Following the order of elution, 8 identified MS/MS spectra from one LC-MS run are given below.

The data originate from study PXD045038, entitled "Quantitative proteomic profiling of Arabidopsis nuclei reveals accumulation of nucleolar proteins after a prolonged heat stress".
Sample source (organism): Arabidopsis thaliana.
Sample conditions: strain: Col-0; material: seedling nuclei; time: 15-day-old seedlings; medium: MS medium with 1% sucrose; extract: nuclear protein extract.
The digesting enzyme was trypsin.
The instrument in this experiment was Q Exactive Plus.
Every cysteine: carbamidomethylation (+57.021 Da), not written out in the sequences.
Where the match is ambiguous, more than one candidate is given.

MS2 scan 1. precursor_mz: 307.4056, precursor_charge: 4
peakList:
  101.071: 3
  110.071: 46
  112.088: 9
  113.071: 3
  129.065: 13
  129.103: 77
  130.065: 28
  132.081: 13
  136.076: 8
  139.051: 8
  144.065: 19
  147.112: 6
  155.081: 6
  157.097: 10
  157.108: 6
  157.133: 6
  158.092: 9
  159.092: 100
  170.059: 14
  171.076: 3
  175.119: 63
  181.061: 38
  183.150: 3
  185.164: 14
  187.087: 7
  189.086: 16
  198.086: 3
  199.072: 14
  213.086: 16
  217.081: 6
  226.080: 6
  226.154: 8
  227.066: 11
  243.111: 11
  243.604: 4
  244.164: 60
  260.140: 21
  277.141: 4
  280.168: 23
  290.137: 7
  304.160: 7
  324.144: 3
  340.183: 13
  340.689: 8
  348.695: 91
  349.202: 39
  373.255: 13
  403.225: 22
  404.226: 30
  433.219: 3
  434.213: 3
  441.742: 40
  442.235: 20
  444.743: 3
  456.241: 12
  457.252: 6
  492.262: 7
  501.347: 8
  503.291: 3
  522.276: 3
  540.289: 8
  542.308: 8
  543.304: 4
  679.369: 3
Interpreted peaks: 159.092 = imm(W); 348.695 = y5(2+); 175.119 = y1; 110.071 = imm(H); 441.742 = y6(2+); 280.168 = y4(2+); 403.225 = y3; 189.086 = DT-CO internal; 199.072 = DT-H2O internal; 340.183 = y5-NH3(2+); 227.066 = b2-NH3; 158.092 = y1-NH3; 112.088 = imm(R-NH3); 542.308 = y4-NH3; 492.262 = y7(2+); 304.160 = y2; 217.081 = DT internal; 226.080 = b2-H2O; 157.108 = y1-H2O; 324.144 = WH internal; 433.219 = y6-NH3(2+); 679.369 = y5-NH3; 522.276 = HRVE internal; 101.071 = a1
Potential peptides:
1) QDTWHRVER (firm, 99%)
Residues whose order the peaks leave open: Q1-D2

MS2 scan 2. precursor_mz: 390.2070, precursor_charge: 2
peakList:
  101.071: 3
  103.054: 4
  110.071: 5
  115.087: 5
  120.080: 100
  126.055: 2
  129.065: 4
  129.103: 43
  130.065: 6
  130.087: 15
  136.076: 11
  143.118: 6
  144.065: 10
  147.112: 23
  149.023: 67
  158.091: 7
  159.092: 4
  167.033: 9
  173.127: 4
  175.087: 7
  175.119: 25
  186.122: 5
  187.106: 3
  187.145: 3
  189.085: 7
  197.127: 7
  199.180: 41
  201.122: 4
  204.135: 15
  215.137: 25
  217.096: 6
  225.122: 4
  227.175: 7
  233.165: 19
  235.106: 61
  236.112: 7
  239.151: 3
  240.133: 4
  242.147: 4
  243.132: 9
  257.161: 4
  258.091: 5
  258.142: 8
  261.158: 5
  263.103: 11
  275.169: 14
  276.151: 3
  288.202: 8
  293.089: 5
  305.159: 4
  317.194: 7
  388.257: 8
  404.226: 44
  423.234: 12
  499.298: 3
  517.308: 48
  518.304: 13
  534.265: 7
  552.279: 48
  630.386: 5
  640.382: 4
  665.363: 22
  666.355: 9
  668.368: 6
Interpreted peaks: 120.080 = imm(F); 235.106 = a2; 517.308 = y5; 404.226 = y4; 175.119 = y1; 263.103 = b2; 236.112 = a2+i; 158.091 = y1-NH3; 317.194 = y3; 499.298 = y5-H2O
Potential peptides:
1) DFLSAAR (firm, 99%)
Residues whose order the peaks leave open: D1-F2

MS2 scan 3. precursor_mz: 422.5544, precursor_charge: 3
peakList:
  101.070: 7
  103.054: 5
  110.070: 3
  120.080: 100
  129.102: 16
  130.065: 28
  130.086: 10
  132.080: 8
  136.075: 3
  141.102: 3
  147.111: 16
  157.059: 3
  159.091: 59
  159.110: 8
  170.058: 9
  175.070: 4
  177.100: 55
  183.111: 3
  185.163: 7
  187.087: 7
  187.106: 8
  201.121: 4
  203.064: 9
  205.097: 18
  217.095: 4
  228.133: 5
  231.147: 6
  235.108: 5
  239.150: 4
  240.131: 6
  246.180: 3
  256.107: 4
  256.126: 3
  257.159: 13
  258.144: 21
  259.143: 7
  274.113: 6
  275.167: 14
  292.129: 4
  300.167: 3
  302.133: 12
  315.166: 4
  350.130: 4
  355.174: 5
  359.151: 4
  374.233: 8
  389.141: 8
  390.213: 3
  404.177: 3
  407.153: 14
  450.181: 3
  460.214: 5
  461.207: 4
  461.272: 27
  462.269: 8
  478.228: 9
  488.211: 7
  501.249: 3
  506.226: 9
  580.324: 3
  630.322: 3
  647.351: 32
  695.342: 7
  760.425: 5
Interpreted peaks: 120.080 = imm(F); 159.091 = imm(W); 177.100 = a2; 647.351 = y5; 461.272 = y4; 258.144 = y2-NH3; 205.097 = b2; 147.111 = y1; 129.102 = y1-H2O; 275.167 = y2; 407.153 = b4; 257.159 = y2-H2O; 302.133 = SDV internal; 130.086 = y1-NH3; 506.226 = b5; 203.064 = SD internal; 478.228 = a5; 374.233 = y3; 389.141 = b4-H2O; 187.106 = SV internal; 159.110 = SV-CO internal; 101.070 = imm(Q); 187.087 = b2-H2O; 488.211 = b5-H2O; 274.113 = b3-H2O; 228.133 = VQ internal; 235.108 = FS internal; 760.425 = y6; 315.166 = SVQ internal; 292.129 = b3; 175.070 = SD-CO internal; 350.130 = FSD internal; 217.095 = FS-H2O internal; 630.322 = y5-NH3; 300.167 = IW internal
Potential peptides:
1) GFSDVIWSVQK (firm, 99%)
Residues whose order the peaks leave open: G1-F2

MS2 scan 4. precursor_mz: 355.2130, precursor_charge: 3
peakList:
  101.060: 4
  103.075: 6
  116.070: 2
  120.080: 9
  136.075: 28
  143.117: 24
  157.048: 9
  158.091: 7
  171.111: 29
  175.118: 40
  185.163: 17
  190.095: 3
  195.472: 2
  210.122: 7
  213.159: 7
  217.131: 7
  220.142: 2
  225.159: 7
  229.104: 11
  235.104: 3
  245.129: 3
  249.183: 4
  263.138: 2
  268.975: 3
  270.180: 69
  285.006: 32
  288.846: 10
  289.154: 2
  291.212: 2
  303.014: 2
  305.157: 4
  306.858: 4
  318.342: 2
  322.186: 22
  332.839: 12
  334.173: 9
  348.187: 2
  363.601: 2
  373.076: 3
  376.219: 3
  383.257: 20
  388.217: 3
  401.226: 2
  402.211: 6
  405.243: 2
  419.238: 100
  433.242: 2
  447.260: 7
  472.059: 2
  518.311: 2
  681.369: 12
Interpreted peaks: 419.238 = y3; 270.180 = b3; 175.118 = y1; 171.111 = b2; 136.075 = imm(Y); 143.117 = a2; 322.186 = y2; 383.257 = b4; 185.163 = VI-CO internal; 681.369 = y5; 120.080 = imm(F); 217.131 = PF-CO internal; 158.091 = y1-NH3; 447.260 = y7(2+); 213.159 = VI internal; 210.122 = y3(2+); 402.211 = y3-NH3; 305.157 = y2-NH3; 376.219 = VIY internal; 245.129 = PF internal; 518.311 = y4; 263.138 = YV internal; 401.226 = y3-H2O
Potential peptides:
1) AVVIYVPFR (firm, 99%)
Residues whose order the peaks leave open: A1-V2

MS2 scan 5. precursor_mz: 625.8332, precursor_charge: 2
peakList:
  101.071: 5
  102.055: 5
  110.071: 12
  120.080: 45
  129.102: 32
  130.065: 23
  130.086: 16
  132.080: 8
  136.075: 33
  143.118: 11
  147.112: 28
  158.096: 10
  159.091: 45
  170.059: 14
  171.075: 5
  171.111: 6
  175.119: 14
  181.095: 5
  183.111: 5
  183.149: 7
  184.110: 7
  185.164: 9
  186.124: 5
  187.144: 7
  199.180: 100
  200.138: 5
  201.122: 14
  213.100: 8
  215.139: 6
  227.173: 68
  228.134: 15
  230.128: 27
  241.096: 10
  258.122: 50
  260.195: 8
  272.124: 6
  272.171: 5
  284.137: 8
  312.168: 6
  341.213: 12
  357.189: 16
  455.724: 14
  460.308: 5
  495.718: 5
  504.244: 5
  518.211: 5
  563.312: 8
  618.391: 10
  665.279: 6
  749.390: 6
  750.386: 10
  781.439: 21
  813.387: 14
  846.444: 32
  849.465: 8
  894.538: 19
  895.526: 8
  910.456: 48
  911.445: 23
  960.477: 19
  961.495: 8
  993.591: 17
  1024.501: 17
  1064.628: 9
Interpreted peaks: 199.180 = a2; 227.173 = b2; 120.080 = imm(F); 159.091 = imm(W); 846.444 = y7-CH4SO; 129.102 = y1-H2O; 147.112 = y1; 130.086 = y1-NH3; 813.387 = y6; 455.724 = y7(2+); 341.213 = b3; 563.312 = y5-CH4SO; 749.390 = y6-CH4SO
Potential peptides:
1) ILNPWSM[Oxidation]FVK (good, 90%)
Protein's organism: Arabidopsis thaliana
Residues whose order the peaks leave open: W5-V9

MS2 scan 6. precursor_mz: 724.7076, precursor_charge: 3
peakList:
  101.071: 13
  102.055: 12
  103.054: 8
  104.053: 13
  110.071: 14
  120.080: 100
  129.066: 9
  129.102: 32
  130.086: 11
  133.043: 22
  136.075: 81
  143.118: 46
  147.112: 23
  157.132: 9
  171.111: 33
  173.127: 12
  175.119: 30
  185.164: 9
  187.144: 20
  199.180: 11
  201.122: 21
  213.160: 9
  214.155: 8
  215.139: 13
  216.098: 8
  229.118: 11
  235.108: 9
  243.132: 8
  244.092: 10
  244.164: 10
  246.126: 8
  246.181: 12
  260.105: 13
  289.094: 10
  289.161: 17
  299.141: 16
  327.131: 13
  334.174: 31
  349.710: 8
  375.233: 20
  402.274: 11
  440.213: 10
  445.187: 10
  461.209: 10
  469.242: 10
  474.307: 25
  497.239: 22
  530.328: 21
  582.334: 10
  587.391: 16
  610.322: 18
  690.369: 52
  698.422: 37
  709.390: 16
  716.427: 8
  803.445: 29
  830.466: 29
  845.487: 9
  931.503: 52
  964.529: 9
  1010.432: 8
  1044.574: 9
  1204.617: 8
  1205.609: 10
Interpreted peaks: 136.075 = imm(Y); 690.369 = y7; 931.503 = y10; 143.118 = a2; 171.111 = b2; 129.102 = y1-H2O; 334.174 = b3; 803.445 = y8; 147.112 = y1; 133.043 = imm(C(cam)); 497.239 = b4; 530.328 = y6; 610.322 = b5; 709.390 = b6; 299.141 = YY-CO internal; 104.053 = imm(M); 260.105 = MQ internal; 101.071 = imm(Q); 327.131 = YY internal; 173.127 = y3(2+); 246.181 = y2; 402.274 = y4; 130.086 = y1-NH3; 469.242 = a4; 289.094 = QC internal; 213.160 = IV internal; 1044.574 = y11; 185.164 = IV-CO internal; 129.066 = GA internal; 1204.617 = y12
Potential peptides:
1) AVYYIVMQCLGAICGAGVVK (firm, 99%)
Residues whose order the peaks leave open: A1-V2, M7-Q8, G11-A12, G15-A16

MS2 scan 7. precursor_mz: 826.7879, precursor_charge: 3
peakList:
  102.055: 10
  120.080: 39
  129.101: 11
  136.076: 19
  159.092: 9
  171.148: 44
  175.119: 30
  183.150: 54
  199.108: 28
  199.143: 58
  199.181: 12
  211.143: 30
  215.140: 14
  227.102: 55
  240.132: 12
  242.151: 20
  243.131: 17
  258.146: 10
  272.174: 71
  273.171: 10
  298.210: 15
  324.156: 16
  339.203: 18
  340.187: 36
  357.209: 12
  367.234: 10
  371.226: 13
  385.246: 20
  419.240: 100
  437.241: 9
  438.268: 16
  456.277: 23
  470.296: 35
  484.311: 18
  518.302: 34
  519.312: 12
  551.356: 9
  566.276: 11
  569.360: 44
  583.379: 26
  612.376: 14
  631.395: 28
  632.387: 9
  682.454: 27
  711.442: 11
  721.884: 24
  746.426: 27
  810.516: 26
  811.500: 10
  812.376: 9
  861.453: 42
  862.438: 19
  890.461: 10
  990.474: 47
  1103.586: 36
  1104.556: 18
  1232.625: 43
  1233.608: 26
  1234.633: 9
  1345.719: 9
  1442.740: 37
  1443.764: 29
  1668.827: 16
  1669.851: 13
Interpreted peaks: 419.240 = y3; 272.174 = y2; 199.143 = b2; 227.102 = PE internal; 183.150 = PI-CO internal; 990.474 = y8; 171.148 = a2; 569.360 = b6; 1232.625 = y10; 861.453 = y7; 120.080 = imm(F); 1442.740 = y12; 1103.586 = y9; 340.187 = EPI internal; 518.302 = y4; 211.143 = PI internal; 175.119 = y1; 631.395 = y5; 199.108 = PE-CO internal; 682.454 = b7; 746.426 = y6; 810.516 = b8; 721.884 = y12(2+); 456.277 = b5; 242.151 = LQ internal; 385.246 = b4; 339.203 = LQP internal; 1668.827 = y14; 324.156 = PEP internal; 438.268 = b5-H2O; 298.210 = b3; 367.234 = b4-H2O; 890.461 = y15-NH3(2+); 102.055 = imm(E); 258.146 = VSA internal; 1345.719 = y11; 437.241 = PEPI internal; 551.356 = b6-H2O
Potential peptides:
1) VVVSALLQPEPIELEDDLVFPR (firm, 99%)
Protein's organism: Arabidopsis thaliana
Residues whose order the peaks leave open: P9-E10

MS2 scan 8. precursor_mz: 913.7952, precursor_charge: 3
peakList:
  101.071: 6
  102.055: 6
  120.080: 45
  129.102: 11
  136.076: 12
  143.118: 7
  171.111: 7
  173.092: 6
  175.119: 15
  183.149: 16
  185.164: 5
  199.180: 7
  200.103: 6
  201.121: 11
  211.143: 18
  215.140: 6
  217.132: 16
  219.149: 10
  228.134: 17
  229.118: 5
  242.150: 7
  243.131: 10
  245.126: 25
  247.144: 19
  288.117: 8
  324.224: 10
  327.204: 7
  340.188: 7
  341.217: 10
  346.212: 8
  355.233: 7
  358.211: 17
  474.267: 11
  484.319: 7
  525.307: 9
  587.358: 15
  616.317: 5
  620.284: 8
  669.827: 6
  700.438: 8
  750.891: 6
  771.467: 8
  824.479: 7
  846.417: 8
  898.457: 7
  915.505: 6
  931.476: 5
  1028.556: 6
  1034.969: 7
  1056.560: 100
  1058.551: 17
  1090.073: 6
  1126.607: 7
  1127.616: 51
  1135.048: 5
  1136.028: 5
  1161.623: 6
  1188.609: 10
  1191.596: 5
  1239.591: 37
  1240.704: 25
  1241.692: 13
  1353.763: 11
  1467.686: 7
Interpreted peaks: 120.080 = imm(F); 1239.591 = y10; 245.126 = b2; 358.211 = b3; 217.132 = a2; 175.119 = y1; 620.284 = y10(2+); 898.457 = y7; 1034.969 = y17(2+); 1467.686 = y12; 1028.556 = b9; 102.055 = imm(E); 669.827 = y11(2+); 1191.596 = y20(2+); 1135.048 = y19(2+)
Potential peptides:
1) FPIISILEDMLEVPEDHNNEKTR (good, 90%)
Protein's organism: Arabidopsis thaliana
Residues whose order the peaks leave open: F1-P2, S5-I6, L7-D9, M10-L11, P14-D16, H17-T22